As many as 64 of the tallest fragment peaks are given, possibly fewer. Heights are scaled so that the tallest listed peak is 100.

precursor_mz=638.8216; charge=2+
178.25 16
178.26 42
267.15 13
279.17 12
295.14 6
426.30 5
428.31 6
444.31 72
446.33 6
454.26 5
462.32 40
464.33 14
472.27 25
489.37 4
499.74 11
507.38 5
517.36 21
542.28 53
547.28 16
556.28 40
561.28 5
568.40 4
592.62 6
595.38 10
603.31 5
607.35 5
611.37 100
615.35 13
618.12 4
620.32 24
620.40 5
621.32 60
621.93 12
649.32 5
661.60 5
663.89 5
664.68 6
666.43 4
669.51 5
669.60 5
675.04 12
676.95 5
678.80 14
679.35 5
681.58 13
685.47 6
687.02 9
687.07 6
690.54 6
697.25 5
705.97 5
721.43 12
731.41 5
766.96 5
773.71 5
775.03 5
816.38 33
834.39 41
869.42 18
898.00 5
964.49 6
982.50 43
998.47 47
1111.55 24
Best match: FFIDRDGFLF
Confidence: tentative, 50%
Runners-up: FFLDRDGFLF [tentative, 50%]
Fragment ions under the best match: y2 at 279.17; y7 at 869.42; y8 at 982.50; b2 at 295.14; b5 at 679.35; b8 at 998.47; b8++ at 499.74; b9 at 1111.55; b9++ at 556.28; y8-H2O at 964.49; b9-H2O++ at 547.28; a2 at 267.15

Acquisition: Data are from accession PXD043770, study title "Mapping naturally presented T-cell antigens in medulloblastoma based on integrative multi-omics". Sample species: Homo sapiens. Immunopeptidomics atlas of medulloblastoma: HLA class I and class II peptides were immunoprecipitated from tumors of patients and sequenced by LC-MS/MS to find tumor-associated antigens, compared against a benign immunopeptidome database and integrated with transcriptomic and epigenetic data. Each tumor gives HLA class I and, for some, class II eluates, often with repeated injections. Which protease was used? None; the peptides were measured undigested. Instrument: Orbitrap Fusion Lumos, CID.